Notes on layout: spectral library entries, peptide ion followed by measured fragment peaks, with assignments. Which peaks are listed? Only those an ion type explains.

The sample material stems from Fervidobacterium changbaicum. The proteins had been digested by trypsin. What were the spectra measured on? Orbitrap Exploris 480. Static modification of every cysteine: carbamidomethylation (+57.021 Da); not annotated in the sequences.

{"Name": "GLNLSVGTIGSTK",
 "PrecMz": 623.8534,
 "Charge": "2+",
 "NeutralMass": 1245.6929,
 "ms2": [
  {"Mz": 129.102, "RelativeIntensity": 619, "annotation": "y1-H2O"},
  {"Mz": 130.086, "RelativeIntensity": 175, "annotation": "y1-NH3"},
  {"Mz": 143.118, "RelativeIntensity": 716, "annotation": "a2"},
  {"Mz": 147.113, "RelativeIntensity": 527, "annotation": "y1"},
  {"Mz": 171.112, "RelativeIntensity": 505, "annotation": "b2"},
  {"Mz": 285.157, "RelativeIntensity": 624, "annotation": "b3"},
  {"Mz": 357.214, "RelativeIntensity": 358, "annotation": "internal-LSVG"},
  {"Mz": 392.214, "RelativeIntensity": 458, "annotation": "y4"},
  {"Mz": 606.344, "RelativeIntensity": 136, "annotation": "y6"},
  {"Mz": 663.369, "RelativeIntensity": 825, "annotation": "y7"},
  {"Mz": 762.440, "RelativeIntensity": 597, "annotation": "y8"},
  {"Mz": 849.468, "RelativeIntensity": 1000, "annotation": "y9"},
  {"Mz": 962.556, "RelativeIntensity": 302, "annotation": "y10"}
]}
Posterior probability: 0.99